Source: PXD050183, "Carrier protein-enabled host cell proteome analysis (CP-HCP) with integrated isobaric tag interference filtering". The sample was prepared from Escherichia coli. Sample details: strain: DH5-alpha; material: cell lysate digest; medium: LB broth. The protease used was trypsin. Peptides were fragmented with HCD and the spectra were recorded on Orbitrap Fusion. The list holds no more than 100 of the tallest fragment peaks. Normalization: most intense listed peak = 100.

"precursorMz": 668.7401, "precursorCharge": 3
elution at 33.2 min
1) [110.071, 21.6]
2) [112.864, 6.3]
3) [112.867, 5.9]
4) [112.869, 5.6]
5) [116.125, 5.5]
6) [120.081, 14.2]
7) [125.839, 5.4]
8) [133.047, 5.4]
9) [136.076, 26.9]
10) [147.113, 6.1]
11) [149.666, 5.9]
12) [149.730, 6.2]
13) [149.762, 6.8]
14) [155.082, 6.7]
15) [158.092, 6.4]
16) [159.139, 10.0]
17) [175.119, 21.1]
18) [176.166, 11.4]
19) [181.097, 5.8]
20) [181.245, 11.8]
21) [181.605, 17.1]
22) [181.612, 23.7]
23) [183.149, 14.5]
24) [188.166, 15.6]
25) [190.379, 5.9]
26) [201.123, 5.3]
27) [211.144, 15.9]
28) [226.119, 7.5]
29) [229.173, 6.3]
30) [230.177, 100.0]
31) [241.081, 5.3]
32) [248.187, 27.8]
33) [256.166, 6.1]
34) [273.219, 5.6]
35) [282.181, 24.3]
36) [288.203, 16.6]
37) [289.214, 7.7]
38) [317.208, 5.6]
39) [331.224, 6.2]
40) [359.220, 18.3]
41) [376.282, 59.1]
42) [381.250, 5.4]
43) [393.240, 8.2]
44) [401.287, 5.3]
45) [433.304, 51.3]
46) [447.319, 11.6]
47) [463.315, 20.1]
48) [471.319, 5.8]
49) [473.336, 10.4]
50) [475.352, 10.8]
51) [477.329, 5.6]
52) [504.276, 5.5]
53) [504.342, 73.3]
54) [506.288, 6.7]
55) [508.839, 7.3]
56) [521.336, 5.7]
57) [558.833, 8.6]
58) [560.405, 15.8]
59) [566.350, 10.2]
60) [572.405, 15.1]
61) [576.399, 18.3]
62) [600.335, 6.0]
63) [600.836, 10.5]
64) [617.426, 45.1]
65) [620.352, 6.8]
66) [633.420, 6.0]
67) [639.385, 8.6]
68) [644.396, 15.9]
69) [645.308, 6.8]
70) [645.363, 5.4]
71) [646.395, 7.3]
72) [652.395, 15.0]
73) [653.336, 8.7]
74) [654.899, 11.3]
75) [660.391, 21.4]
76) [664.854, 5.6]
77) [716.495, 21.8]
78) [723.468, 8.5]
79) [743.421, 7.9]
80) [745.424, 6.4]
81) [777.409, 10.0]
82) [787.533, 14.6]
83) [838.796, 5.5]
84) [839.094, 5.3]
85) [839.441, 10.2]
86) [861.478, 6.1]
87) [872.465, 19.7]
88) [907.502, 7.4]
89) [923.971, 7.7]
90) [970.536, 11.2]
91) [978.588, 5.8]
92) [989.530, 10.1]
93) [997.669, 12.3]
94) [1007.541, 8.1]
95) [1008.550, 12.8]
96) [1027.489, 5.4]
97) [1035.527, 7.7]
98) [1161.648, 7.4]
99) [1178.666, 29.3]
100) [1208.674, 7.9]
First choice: YK[TMT6plex]QEQTPLAVIAGK[TMT6plex] (prob. 0.99)
Elemental formula: C86[13C]8H156N20[15N]2O25
Error: +8.2 ppm
Intensity explained: 27%
From protein: Aconitate hydratase A (acnA, P25516)
Location: 757-770
Organism: Escherichia coli
Fragment ions: 136.08 -> imm(Y), 376.28 -> y1, 433.30 -> y2, 504.28 -> b6(2+), 504.34 -> y3, 521.34 -> b2, 600.34 -> b8-18(2+), 600.84 -> b8-17(2+), 617.43 -> y4, 716.50 -> y5, 787.53 -> y6, 989.53 -> b6-18, 997.67 -> y8, 1007.54 -> b6